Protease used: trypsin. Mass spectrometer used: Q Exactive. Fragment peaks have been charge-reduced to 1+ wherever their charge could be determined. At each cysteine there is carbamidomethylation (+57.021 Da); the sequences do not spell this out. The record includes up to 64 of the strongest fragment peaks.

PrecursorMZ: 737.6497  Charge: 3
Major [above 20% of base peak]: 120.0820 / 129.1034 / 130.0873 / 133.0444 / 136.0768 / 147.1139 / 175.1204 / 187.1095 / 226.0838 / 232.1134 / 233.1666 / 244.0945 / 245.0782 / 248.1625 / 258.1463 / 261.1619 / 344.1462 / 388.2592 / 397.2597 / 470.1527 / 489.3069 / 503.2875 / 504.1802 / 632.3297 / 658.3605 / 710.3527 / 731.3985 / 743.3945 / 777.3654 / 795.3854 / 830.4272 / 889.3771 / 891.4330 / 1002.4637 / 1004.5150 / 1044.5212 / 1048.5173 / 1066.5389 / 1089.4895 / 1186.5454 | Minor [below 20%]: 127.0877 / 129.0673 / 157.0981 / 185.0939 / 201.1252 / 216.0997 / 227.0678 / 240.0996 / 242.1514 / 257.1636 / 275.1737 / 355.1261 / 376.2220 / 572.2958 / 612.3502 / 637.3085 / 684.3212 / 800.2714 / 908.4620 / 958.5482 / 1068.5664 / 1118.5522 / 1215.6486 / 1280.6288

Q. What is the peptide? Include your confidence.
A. ENEDENSSSTNLCVEDLQK (confidence 99%)

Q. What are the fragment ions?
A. {"129.1034": "y1-18", "130.0873": "y1-17", "133.0444": "immonium C(cam)", "147.1139": "y1", "216.0997": "a2", "226.0838": "b2-18", "227.0678": "b2-17", "244.0945": "b2", "257.1636": "y2-18", "258.1463": "y2-17", "275.1737": "y2", "344.1462": "VED internal", "355.1261": "b3-18", "388.2592": "y3", "470.1527": "b4-18", "503.2875": "y4", "504.1802": "CVED internal", "632.3297": "y5", "731.3985": "y6", "800.2714": "b7-18", "891.4330": "y7", "1004.5150": "y8", "1118.5522": "y9"}

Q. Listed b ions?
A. b2.

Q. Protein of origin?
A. Lymphoid-specific helicase (HELLS, Q9NRZ9), residues 157 to 175.